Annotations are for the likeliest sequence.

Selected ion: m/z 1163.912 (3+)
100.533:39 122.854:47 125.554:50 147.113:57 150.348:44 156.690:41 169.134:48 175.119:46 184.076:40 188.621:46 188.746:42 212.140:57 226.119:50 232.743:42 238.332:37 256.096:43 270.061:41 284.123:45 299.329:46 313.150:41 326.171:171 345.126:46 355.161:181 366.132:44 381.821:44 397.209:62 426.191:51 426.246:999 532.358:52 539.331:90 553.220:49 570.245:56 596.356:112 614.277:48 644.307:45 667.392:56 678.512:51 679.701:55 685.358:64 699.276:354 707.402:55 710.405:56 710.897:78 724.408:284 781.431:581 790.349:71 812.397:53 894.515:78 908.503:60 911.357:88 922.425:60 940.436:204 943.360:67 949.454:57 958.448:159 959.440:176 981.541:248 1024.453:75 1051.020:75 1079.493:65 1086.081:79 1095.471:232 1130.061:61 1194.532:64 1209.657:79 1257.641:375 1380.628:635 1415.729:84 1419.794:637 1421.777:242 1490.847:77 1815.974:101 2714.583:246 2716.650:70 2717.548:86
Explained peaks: 175.119 [y1 +R], 426.246 [y4 +PGP], 539.331 [y5 +I], 596.356 [y6 +G], 667.392 [y7 +A], 724.408 [y8 +G], 781.431 [y9 +G], 894.515 [y10 +L], 981.541 [y11 +S], 1209.657 [y13 +DL], 1419.794 [y15 +PL], 710.405 [y15^2+], 1490.847 [y16 +A], 1815.974 [y19 +PDL], 908.503 [y19^2+], 1257.641 [y25^2+], 790.349 [b9], 256.096 [b3-H2O], 355.161 [b4-H2O], 426.191 [b5-H2O], 614.277 [b7-H2O], 958.448 [b11-H2O], 226.119 [internal PQ], 313.150 [internal SPQ], 326.171 [internal PDL], 397.209 [internal PDLA], 699.276 [internal PC[Carbamidomethyl]SPQE]
Suggested sequence: GESVASTASSVPC[Carbamidomethyl]SPQEPDLAPLDLSLGGAGIPGPR, 0.90
Explained intensity: 56%; Neutral mass: 3488.714 Da

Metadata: Taxon: Homo sapiens. Protease used: trypsin. Fragmentation was done with HCD.